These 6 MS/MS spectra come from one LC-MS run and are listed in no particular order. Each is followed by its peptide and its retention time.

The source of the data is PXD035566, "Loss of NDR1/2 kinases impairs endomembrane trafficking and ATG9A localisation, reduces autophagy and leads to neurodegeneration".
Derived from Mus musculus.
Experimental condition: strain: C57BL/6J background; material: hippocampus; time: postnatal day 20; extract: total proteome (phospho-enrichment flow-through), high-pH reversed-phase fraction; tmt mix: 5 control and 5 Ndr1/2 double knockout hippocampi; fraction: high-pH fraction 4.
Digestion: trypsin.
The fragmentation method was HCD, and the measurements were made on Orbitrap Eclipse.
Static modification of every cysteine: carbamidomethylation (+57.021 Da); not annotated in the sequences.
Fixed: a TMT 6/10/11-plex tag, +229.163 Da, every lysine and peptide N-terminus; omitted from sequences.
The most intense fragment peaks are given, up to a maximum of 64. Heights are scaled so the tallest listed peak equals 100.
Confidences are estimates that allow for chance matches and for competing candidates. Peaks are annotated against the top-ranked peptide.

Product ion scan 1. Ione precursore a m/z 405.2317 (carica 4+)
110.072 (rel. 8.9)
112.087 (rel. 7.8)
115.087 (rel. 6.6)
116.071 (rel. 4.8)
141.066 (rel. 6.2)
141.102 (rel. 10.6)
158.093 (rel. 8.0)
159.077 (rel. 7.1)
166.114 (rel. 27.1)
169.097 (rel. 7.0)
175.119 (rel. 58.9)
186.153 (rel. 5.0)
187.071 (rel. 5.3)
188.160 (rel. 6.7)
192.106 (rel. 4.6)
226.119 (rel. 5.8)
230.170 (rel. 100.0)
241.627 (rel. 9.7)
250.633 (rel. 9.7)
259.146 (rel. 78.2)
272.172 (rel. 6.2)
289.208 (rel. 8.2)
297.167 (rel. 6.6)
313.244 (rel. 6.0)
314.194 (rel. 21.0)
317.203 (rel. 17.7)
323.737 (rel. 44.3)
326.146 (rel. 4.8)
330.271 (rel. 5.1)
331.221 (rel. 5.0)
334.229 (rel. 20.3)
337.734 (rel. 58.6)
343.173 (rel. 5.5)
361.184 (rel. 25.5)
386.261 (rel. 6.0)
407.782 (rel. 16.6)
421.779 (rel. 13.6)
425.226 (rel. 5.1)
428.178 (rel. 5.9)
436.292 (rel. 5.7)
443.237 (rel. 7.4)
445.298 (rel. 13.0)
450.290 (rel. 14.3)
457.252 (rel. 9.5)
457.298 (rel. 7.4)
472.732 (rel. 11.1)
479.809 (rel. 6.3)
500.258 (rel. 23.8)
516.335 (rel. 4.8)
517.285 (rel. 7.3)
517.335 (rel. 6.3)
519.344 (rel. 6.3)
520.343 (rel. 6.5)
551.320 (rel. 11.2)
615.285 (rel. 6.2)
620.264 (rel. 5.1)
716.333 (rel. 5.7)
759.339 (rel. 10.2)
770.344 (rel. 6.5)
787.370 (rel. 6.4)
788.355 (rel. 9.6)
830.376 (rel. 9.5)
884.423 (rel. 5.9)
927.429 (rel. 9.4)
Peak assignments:
  175.119 y1 +R
  331.221 y2 +R
  166.114 y2++
  517.285 y4 +GE
  259.146 y4++
  472.732 y9++
  317.203 b1 +S
  337.734 b2++ +K
  386.261 b3++ +P
  421.779 b4++ +A
  450.290 b5++ +G
  551.320 b7++ +SD
  158.093 y1-NH3
  314.194 y2-NH3
  443.237 y3-NH3
  500.258 y4-NH3
  250.633 y4-NH3++
  615.285 y5-NH3
  759.339 y7-NH3
  830.376 y8-NH3
  927.429 y9-NH3
  289.208 a1
  141.102 int(PA-CO)
  159.077 int(GE-CO)
  169.097 int(PA)
  187.071 int(GE)
  226.119 int(PAG)
  343.173 int(GER)
  428.178 int(PAGSD)
  112.087 Imm-R-NH3
  230.170 whole tag
First choice: SKPAGSDGERR (confidence 0.99)
RT (min): 20.9

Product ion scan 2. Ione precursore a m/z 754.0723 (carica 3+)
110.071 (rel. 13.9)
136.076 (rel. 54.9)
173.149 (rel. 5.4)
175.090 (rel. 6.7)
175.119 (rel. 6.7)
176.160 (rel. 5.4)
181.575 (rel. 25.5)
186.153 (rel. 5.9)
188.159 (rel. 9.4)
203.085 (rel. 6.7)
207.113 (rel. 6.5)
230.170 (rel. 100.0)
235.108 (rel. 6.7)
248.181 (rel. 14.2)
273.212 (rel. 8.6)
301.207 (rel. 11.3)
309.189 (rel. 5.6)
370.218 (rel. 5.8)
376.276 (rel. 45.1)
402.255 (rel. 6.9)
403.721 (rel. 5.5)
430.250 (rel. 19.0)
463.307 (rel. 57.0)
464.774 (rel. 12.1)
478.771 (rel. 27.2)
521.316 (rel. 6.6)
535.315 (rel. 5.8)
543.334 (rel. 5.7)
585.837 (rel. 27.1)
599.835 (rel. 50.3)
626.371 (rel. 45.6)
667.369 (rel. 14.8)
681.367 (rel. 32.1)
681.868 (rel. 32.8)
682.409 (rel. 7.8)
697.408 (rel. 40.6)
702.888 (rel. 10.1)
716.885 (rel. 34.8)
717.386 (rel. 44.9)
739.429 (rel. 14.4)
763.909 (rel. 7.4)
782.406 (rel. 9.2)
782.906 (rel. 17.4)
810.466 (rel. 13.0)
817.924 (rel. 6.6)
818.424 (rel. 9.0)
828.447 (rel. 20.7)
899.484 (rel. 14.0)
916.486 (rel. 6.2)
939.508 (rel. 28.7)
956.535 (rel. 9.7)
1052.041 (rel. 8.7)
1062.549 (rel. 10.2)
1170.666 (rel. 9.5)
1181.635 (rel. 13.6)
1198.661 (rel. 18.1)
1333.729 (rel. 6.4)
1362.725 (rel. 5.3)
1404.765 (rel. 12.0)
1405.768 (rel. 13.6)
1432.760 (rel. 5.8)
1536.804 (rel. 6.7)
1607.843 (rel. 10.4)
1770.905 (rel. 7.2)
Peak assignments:
  376.276 y1 +K
  463.307 y2 +S
  626.371 y3 +Y
  697.408 y4 +A
  828.447 y5 +M
  899.484 y6 +A
  1062.549 y7 +Y
  301.207 b1 +A
  430.250 b2 +E
  543.334 b3 +L
  956.535 b7
  478.771 b7++
  535.315 b8++ +I
  1198.661 b9 +E
  599.835 b9++
  681.367 b10++ +Y
  1432.760 b11 +A
  716.885 b11++
  782.406 b12++ +M
  817.924 b13++ +A
  682.409 b4-NH3
  739.429 b5-NH3
  370.218 b5-NH3++
  810.466 b6-NH3
  939.508 b7-NH3
  1181.635 b9-NH3
  273.212 a1
  402.255 a2
  1170.666 a9
  1404.765 a11
  175.090 int(AM-CO)
  203.085 int(AM)
  207.113 int(YA-CO)
  235.108 int(YA)
  136.076 Imm-Y
  230.170 whole tag
  681.868 b10++ 13C
  717.386 b11++ 13C
  782.906 b12++ 13C
  818.424 b13++ 13C
  1405.768 a11 13C
First choice: AELRGAEIEYAMAYSK (confidence 0.99)
RT (min): 96.7

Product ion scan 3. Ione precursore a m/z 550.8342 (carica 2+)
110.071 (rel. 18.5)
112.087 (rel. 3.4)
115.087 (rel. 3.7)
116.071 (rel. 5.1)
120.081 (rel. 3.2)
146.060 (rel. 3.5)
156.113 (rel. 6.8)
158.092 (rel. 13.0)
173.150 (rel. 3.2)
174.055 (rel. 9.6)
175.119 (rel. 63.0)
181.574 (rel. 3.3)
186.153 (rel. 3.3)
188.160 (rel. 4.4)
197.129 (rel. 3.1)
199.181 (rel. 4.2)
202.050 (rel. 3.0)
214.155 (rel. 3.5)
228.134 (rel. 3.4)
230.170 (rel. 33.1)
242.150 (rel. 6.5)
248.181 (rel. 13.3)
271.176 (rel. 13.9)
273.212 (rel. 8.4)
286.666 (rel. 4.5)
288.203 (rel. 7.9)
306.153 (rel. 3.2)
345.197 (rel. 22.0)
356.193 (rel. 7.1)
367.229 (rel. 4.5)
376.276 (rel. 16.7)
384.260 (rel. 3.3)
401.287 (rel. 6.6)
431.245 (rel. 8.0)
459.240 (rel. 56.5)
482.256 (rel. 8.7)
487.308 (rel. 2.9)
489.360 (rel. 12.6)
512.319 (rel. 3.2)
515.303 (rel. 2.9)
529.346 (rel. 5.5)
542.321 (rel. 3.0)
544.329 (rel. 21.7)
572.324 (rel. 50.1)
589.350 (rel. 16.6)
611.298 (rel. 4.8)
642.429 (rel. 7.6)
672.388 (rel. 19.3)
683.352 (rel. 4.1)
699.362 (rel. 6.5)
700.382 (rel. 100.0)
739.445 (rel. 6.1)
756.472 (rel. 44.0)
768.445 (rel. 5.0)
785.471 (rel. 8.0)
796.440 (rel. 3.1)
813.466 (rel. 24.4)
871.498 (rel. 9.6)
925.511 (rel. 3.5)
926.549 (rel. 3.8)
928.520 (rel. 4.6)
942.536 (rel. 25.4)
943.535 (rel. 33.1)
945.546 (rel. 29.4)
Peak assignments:
  175.119 y1 +R
  288.203 y2 +L
  401.287 y3 +I
  529.346 y4 +Q
  642.429 y5 +L
  756.472 y6 +N
  345.197 b1 +D
  459.240 b2 +N
  572.324 b3 +L
  700.382 b4 +Q
  813.466 b5 +I
  926.549 b6 +L
  158.092 y1-NH3
  271.176 y2-NH3
  384.260 y3-NH3
  512.319 y4-NH3
  739.445 y6-NH3
  683.352 b4-NH3
  796.440 b5-NH3
  431.245 a2
  544.329 a3
  672.388 a4
  785.471 a5
  542.321 p-NH3++
  214.155 int(LQ-CO)
  228.134 int(NL)
  242.150 int(LQ)
  356.193 int(NLQ)
  112.087 Imm-R-NH3
  230.170 whole tag
First choice: DNLQILR (confidence 0.99)
RT (min): 69.5

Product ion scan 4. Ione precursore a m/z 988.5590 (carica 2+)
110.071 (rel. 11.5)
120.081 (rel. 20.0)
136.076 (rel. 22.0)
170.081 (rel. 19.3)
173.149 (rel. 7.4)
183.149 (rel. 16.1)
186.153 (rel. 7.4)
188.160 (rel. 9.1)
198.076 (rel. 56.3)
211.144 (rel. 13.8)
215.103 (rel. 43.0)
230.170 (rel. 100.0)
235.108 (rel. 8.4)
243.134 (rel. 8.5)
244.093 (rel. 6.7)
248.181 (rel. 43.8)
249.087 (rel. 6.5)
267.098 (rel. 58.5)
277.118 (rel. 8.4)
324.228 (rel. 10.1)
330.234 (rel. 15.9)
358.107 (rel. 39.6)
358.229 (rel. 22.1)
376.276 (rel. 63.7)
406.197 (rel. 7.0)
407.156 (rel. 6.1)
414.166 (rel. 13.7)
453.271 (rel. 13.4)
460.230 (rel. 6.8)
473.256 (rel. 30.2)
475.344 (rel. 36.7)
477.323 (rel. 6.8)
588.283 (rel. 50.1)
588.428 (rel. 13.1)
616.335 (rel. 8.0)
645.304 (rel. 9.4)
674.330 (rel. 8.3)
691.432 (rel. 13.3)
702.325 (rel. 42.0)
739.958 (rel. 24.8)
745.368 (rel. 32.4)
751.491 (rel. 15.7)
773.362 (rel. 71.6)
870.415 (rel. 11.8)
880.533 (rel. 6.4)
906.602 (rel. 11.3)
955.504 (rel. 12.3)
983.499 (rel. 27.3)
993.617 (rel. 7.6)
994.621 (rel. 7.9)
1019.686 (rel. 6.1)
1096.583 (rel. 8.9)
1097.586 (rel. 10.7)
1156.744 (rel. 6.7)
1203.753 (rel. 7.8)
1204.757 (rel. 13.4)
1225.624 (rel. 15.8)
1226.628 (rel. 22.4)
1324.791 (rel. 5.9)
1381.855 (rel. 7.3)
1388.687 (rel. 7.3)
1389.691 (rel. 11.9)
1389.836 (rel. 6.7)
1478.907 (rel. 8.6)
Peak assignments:
  376.276 y1 +K
  475.344 y2 +V
  588.428 y3 +I
  751.491 y4 +Y
  880.533 y5 +E
  993.617 y6 +L
  1203.753 y8 +PI
  358.229 b1 +Q
  473.256 b2 +D
  588.283 b3 +D
  645.304 b4 +G
  702.325 b5 +G
  773.362 b6 +A
  870.415 b7 +P
  983.499 b8 +I
  1096.583 b9 +L
  1225.624 b10 +E
  1388.687 b11 +Y
  330.234 a1
  674.330 a5
  745.368 a6
  955.504 a8
  324.228 int(PIL)
  406.197 int(LEY)
  453.271 int(PILE)
  616.335 int(PILEY)
  136.076 Imm-Y
  230.170 whole tag
  994.621 y6 13C
  1097.586 b9 13C
  1226.628 b10 13C
  1389.691 b11 13C
First choice: QDDGGAPILEYIVK (confidence 0.99)
RT (min): 134.1

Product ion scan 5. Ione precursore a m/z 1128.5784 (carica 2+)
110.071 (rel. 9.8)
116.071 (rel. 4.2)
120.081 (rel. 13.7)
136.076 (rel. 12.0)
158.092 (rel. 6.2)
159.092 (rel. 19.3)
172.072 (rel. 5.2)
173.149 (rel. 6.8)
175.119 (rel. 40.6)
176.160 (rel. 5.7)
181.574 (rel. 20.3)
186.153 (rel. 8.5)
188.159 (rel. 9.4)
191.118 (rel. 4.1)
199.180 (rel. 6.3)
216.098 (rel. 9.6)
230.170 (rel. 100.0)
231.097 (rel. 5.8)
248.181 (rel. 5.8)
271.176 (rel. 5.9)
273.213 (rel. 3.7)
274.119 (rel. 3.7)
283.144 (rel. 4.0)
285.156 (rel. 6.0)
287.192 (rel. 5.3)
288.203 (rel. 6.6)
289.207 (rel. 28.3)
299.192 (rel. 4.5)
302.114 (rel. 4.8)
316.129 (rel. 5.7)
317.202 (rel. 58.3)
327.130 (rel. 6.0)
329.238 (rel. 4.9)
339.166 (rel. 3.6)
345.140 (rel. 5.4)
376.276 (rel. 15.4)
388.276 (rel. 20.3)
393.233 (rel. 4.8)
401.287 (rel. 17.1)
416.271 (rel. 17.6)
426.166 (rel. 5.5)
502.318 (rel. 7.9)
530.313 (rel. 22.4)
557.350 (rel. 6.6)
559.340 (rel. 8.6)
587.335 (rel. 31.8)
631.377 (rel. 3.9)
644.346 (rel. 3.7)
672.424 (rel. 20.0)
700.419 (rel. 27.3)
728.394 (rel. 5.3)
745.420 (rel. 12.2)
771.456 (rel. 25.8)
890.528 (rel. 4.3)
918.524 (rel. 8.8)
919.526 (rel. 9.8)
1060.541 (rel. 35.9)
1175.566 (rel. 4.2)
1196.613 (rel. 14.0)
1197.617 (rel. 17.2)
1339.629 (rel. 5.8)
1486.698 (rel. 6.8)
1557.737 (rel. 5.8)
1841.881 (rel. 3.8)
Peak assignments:
  175.119 y1 +R
  288.203 y2 +I
  401.287 y3 +L
  631.377 y5 +TE
  745.420 y6 +N
  1060.541 y8 +WE
  1175.566 y9 +D
  317.202 b1 +S
  416.271 b2 +V
  530.313 b3 +N
  587.335 b4 +G
  700.419 b5 +L
  771.456 b6 +A
  918.524 b7 +F
  1196.613 b9 +YD
  158.092 y1-NH3
  271.176 y2-NH3
  728.394 y6-NH3
  289.207 a1
  388.276 a2
  502.318 a3
  559.340 a4
  672.424 a5
  890.528 a7
  172.072 int(NG)
  216.098 int(NT)
  231.097 int(TE)
  274.119 int(DW-CO)
  285.156 int(NGL)
  302.114 int(DW)
  316.129 int(WE)
  327.130 int(ENT-H2O)
  345.140 int(ENT)
  426.166 int(FYD)
  120.081 Imm-F
  136.076 Imm-Y
  159.092 Imm-W
  230.170 whole tag
  919.526 b7 13C
  1197.617 b9 13C
First choice: SVNGLAFYDWENTELIR (confidence 0.99)
RT (min): 140.3

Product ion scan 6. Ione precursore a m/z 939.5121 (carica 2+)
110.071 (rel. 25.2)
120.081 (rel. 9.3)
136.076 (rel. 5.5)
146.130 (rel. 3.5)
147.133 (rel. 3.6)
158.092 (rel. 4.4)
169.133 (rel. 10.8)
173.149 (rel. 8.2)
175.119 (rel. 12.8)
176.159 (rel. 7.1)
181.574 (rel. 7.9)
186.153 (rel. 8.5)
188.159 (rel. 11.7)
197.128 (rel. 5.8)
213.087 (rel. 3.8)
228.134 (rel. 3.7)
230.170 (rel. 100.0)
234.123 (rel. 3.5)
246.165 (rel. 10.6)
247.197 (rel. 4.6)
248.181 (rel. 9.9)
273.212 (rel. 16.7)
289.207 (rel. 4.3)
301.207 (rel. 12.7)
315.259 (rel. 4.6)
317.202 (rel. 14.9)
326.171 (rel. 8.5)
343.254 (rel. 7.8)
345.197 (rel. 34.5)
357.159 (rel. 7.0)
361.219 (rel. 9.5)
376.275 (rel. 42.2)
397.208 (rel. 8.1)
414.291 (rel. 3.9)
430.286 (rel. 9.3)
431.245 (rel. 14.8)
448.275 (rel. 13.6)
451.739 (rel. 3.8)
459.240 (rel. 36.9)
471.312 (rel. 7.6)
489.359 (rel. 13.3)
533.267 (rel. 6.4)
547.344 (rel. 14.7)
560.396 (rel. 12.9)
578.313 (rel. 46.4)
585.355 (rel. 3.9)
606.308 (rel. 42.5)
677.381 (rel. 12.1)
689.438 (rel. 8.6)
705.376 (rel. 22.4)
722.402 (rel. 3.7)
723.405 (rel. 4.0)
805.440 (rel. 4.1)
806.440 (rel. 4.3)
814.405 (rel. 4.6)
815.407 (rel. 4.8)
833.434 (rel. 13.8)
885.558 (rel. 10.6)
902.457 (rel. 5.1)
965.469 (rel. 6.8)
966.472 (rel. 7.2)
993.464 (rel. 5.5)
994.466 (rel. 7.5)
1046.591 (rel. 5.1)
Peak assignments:
  376.275 y1 +K
  489.359 y2 +L
  560.396 y3 +A
  689.438 y4 +E
  885.558 y6 +PV
  345.197 b1 +D
  459.240 b2 +N
  606.308 b3 +F
  705.376 b4 +V
  833.434 b5 +Q
  993.464 b6 +C
  317.202 a1
  431.245 a2
  578.313 a3
  677.381 a4
  805.440 a5
  965.469 a6
  169.133 int(PV-CO)
  197.128 int(PV)
  228.134 int(VQ)
  326.171 int(PVE)
  357.159 int(CPV)
  397.208 int(PVEA)
  120.081 Imm-F
  230.170 whole tag
  966.472 a6 13C
First choice: DNFVQCPVEALK (confidence 0.99)
RT (min): 101.9